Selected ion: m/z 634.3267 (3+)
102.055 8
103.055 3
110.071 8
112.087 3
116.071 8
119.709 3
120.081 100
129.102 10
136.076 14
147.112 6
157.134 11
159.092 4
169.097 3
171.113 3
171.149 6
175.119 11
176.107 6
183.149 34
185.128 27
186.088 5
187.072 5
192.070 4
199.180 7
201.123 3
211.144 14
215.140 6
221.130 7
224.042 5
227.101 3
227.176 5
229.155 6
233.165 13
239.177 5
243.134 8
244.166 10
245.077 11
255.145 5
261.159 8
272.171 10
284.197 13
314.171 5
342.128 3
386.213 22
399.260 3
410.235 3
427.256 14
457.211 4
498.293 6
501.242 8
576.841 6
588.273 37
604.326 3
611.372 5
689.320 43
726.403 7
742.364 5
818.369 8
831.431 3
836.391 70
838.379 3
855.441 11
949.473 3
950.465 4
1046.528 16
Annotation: 175.12 (y1 +R), 272.17 (y2 +P), 386.21 (y3 +N), 501.24 (y4 +D), 588.27 (y5 +S), 689.32 (y6 +T), 836.39 (y7 +F), 949.47 (y8 +I), 1046.53 (y9 +P), 185.13 (b2 +IA), 284.20 (b3 +V), 427.26 (b4 +E(+14.02)), 611.37 (b6 +LA), 726.40 (b7 +D), 855.44 (b8 +E), 255.15 (y2-NH3), 157.13 (a2), 399.26 (a4), 171.11 (int AV), 183.15 (int PI-CO), 187.07 (int AD), 211.14 (int PI), 215.14 (int VE(+14.02)-CO), 227.10 (int EP), 233.17 (int IF-CO), 243.13 (int VE(+14.02)), 245.08 (int DE), 261.16 (int IF), 314.17 (int AVE(+14.02)), 342.13 (int DEP), 102.06 (imm. E), 112.09 (imm. R-NH3), 120.08 (imm. F)
Assignment: IAVE(+14.02)LADEPIFTSDNPR
Certainty: 0.90
Modified residues: methylation on E4
Chemical formula: C84H133N21O29
Calculated mass: 1899.9578 Da
Share of listed intensity explained: 76%
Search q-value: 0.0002
Source protein: UDP-N-acetylmuramoyl-L-alanyl-D-glutamate--2,6-diaminopimelate ligase (murE, Q03523)
Protein's organism: Bacillus subtilis
Precursor neutral mass: 1899.958 Da

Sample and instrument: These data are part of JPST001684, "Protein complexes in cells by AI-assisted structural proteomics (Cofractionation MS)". The sample originates from Bacillus subtilis subsp. subtilis str. 168. Conditions of this sample: strain: 168. The proteins underwent trypsin digestion. The experiment used Q Exactive as its mass spectrometer.